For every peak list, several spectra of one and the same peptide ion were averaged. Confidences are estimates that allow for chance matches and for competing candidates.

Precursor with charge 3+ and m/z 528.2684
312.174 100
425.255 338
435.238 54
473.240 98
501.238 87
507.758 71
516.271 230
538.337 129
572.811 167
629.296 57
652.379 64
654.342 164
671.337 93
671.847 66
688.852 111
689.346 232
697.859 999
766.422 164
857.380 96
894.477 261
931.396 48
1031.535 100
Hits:
* GMSYLHQNNIIHR, 0.99
Modified residues: none; Calculated mass: 1581.7834 Da
Fragment ions: 312.174 y2, 425.255 y3, 538.337 y4, 652.379 y5, 766.422 y6, 894.477 y7, 1031.535 y8, 516.271 y8 2+, 572.811 y9 2+, 654.342 y10 2+, 697.859 y11 2+, 931.396 b8, 507.758 y8-NH3 2+, 688.852 y11-H2O 2+, 689.346 y11-NH3 2+, 501.238 int(SYLH)

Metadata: Organism: Zea mays. Precursor fragmentation: CID.